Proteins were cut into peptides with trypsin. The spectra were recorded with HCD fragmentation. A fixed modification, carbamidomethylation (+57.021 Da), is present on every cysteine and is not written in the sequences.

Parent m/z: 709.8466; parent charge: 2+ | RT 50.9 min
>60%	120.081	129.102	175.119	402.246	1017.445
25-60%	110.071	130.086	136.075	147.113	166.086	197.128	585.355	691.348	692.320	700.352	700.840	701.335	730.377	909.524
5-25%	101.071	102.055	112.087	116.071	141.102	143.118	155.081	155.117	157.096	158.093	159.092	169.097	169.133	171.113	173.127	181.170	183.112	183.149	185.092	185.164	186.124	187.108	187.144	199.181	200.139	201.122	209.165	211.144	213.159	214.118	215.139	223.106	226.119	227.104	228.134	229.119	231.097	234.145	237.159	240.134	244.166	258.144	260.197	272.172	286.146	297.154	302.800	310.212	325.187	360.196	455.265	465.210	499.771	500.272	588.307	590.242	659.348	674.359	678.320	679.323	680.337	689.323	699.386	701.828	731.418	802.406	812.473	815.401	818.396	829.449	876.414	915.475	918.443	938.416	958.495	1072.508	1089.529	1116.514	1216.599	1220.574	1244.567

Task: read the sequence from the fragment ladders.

Precursor (2+) at m/z 709.8466: neutral mass 1417.679 Da.

y ions, from the C-terminus, starting at water plus a proton (19.018):
y1 175.119: +156.101 = R
y3 402.246: +227.127 = maybe A + R, or L/I + N, or Q + V; order not shown
y 588.307: +186.061 = maybe W, or A + D, or E + G; order not shown
y 659.348: +71.041 = A
y 730.377: +71.029 = A
y 829.449: +99.072 = V
y 958.495: +129.046 = E
y 1089.529: +131.034 = M
y 1220.574: +131.045 = M
Last y ion to MH+: 198.11 = maybe P + T; order not shown

Starting from a proton (1.007), the b series reads from the N-terminus:
b 590.242: +589.235 = unidentified residues
b 1017.445: +427.203 = unidentified residues
b 1116.514: +99.069 = V
b 1244.567: +128.053 = Q
MH+ minus water minus the last b ion: 156.11 = R

The steps fix <gap 198.11>MMEVAA<gap 186.061>VQR, where a mass stands for residues that they leave open.

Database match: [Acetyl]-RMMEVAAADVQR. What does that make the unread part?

Gap 198.11 -> [Acetyl]-R (198.112)
Gap 186.061 -> AD (186.064)
The peptide's calculated mass is 1417.681 Da.

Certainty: strong, 90%
Matched peaks: 101.071: imm(Q), 102.055: imm(E), 112.087: imm(R-NH3), 158.093: y1-NH3, 175.119: y1, 214.118: int. AAA, 286.146: y2-NH3, 402.246: y3, 588.307: y5, 590.242: b4, 659.348: y6, 700.840: prec-H2O²⁺, 701.335: prec-NH3²⁺, 730.377: y7, 829.449: y8, 958.495: y9, 1017.445: b9, 1072.508: y10-NH3, 1089.529: y10, 1116.514: b10, 1220.574: y11, 1244.567: b11